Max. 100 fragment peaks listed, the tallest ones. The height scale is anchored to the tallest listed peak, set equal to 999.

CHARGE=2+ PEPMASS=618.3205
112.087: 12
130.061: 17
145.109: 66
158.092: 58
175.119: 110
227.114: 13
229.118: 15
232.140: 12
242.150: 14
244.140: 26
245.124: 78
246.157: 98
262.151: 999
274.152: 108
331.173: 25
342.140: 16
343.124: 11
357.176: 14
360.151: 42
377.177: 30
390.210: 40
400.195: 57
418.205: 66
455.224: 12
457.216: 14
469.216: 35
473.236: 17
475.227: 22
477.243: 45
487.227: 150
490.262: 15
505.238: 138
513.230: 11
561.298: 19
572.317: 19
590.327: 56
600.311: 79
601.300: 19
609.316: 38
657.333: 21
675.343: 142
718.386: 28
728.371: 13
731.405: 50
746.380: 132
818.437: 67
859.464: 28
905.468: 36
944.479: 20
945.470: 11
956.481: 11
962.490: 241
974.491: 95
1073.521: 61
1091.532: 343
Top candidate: [iTRAQ4plex]-EGSSIGAIDSR (99%)
Modified residues: an iTRAQ 4-plex tag on the N-terminus
Error: -0.9 ppm
Explained intensity: 84%
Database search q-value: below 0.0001
Source protein: Citrate synthase, mitochondrial (Cs, Q9CZU6)
Neutral mass: 1234.626 Da
Residues whose order the peaks leave open: I5-G6
Fragment assignments:
y2: 262.15
y10: 962.49
b4-H2O: 487.23
b6: 675.34
b4: 505.24
b7: 746.38
y1: 175.12
b1: 274.15
a1: 246.16
b9: 974.49
b5-H2O: 600.31
y2-NH3: 245.12
y8: 818.44
whole tag: 145.11
b3: 418.21
y1-NH3: 158.09
b3-H2O: 400.20
y7: 731.41
a4: 477.24
y3-NH3: 360.15
a3: 390.21
precursor-H2O 2+: 609.32
y9: 905.47
y3: 377.18
a7: 718.39
b8: 859.46
y2-H2O: 244.14
b2: 331.17
b6-H2O: 657.33
y10-H2O: 944.48
y5: 561.30
y6-NH3: 601.30
y4-NH3: 473.24
y4: 490.26
int ID: 229.12
int GAID: 357.18
int IGA: 242.15
b7-H2O: 728.37
imm R-NH3: 112.09
b9-H2O: 956.48
y10-NH3: 945.47

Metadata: The sample was prepared from Mus musculus. Recorded for this sample: material: sperm; itraq mix: Cmtm4 knockout and wild type. The proteins had been digested by trypsin. Instrument of acquisition: Q Exactive.